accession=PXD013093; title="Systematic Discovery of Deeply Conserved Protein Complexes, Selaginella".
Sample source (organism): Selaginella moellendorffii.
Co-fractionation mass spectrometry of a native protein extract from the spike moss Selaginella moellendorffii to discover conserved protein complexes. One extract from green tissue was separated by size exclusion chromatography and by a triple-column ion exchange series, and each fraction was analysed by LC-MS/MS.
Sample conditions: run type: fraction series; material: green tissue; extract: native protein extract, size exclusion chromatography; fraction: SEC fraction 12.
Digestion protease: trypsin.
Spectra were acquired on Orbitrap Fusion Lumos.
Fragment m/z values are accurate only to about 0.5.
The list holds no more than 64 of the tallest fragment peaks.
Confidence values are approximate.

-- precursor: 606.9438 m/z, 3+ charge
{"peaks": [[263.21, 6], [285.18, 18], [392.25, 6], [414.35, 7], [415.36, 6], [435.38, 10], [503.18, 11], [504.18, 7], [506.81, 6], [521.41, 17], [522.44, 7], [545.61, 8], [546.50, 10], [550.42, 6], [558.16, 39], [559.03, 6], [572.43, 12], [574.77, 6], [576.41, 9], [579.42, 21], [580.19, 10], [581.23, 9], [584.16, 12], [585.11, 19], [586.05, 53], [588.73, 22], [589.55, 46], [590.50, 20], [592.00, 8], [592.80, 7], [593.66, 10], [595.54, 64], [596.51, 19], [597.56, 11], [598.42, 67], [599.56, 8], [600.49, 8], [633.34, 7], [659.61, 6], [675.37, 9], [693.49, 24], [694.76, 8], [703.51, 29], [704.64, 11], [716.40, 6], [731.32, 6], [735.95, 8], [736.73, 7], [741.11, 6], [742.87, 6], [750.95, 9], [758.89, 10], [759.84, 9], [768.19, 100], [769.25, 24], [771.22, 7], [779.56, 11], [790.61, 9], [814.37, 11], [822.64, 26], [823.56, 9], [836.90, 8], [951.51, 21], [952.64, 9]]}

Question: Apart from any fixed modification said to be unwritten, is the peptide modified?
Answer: Yes - oxidation on M10.

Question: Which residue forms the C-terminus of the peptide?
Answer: Lysine, i.e. K.

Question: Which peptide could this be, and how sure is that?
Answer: FHEGLTESQM[+15.9949]IDHMK
Est. probability: 0.85
Competing matches: FHEGLTESQMIDHM[+15.9949]K 0.15
Same sequence; the site is what is uncertain.

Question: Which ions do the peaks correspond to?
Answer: b2 285.18 | b3 414.35 | y8^2+ 503.18 | y14^3+ 558.16 | b5 584.16 | b10^2+ 588.73 | y12^2+ 703.51 | y13^2+ 768.19 | b7 814.37

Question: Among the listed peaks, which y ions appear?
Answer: y8, y12, y13 and y14.